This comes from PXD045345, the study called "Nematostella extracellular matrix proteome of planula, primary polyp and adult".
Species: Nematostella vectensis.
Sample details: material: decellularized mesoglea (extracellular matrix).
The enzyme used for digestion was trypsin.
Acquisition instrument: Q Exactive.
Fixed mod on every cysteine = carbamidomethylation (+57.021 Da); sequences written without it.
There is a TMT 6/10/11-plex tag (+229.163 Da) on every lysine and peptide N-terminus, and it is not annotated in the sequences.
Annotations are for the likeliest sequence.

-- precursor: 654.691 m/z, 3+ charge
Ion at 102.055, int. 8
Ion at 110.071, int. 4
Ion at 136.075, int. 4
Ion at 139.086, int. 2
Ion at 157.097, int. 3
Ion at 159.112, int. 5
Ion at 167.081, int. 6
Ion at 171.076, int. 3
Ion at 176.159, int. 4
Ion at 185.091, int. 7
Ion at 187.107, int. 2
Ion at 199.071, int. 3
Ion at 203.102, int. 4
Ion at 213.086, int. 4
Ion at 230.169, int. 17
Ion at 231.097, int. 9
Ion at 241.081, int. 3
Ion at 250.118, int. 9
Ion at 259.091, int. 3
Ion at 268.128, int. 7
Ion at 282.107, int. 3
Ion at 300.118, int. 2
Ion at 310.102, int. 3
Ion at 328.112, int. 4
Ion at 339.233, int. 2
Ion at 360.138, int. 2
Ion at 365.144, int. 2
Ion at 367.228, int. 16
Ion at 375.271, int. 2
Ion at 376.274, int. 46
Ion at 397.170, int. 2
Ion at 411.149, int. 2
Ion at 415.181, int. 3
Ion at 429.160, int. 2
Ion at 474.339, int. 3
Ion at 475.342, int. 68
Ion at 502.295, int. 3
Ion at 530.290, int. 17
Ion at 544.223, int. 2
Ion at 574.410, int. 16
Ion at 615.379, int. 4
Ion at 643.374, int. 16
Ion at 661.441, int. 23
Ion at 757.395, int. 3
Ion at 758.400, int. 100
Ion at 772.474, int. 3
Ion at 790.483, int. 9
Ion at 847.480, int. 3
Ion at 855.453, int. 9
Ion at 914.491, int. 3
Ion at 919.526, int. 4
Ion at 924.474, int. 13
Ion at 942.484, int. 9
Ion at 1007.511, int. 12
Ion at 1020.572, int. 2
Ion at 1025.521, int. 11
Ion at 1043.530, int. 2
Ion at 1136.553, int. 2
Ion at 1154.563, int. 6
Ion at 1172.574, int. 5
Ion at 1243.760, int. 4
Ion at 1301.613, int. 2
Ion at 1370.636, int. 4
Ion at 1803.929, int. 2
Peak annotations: 102.055 [imm E]; 110.071 [imm H]; 136.075 [imm Y]; 157.097 [int(PS-CO)]; 159.112 [int(SV-CO)]; 167.081 [int(PS-H2O)]; 185.091 [int(PS)]; 187.107 [int(SV)]; 203.102 [int(TE-CO)]; 213.086 [int(DP)]; 230.169 [tag ion]; 231.097 [int(TE)]; 241.081 [int(EE-H2O)]; 259.091 [int(EE)]; 282.107 [int(DPS-H2O)]; 300.118 [int(DPS)]; 339.233 [a1]; 360.138 [int(TEE)]; 367.228 [b1]; 376.274 [y1]; 415.181 [int(PSTE)]; 475.342 [y2]; 502.295 [a2]; 530.290 [b2]; 544.223 [int(PSTEE)]; 574.410 [y3]; 615.379 [a3]; 643.374 [b3]; 661.441 [y4]; 758.400 [b4]; 772.474 [y5-H2O]; 790.483 [y5]; 855.453 [b5]; 914.491 [a6]; 919.526 [y6]; 924.474 [b6-H2O]; 942.484 [b6]; 1020.572 [y7]; 1025.521 [b7-H2O]; 1043.530 [b7]; 1154.563 [b8-H2O]; 1172.574 [b8]; 1301.613 [b9]; 1370.636 [b10-H2O]
Peptide candidates:
  HYLDPSTEESVVK (confidence 99%)
Chemical formula: C82[13C]8H142N18[15N]2O28
Calculated monoisotopic mass: 1961.0512 Da
Organism: Nematostella vectensis
Measured neutral mass: 1961.051 Da